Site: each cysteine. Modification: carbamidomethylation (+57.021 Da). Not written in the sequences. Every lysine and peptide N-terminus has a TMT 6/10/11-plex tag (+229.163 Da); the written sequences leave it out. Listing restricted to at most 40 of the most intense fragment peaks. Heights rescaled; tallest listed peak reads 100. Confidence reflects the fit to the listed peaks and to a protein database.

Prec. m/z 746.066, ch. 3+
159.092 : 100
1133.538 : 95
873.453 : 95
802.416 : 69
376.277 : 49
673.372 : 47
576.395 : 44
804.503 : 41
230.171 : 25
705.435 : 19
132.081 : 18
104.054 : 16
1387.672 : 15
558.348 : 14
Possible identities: {"GTGLDEAMEWLVESLK": 0.99}
Mods: only the fixed ones; Elemental formula: C94[13C]8H164N20[15N]2O31S; Intensity explained: 95%; Backbone bonds with an ion: 9 of 15; Neutral mass: 2235.176 Da; Stretches of unproven order: G1-L4, M8-E9, W10-L11, S14-L15
Peak labels:
imm M: 104.054
imm W: 159.092
cleaved tag: 230.171
y1: 376.277
b4: 558.348
y3: 576.395
b5: 673.372
y4: 705.435
b6: 802.416
y5: 804.503
b7: 873.453
b9: 1133.538

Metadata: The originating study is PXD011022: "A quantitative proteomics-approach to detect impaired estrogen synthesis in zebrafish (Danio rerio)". The sample was taken from Danio rerio. Sample details: material: testis; time: 21 days exposure. Digestion: trypsin. MS/MS acquired on Q Exactive.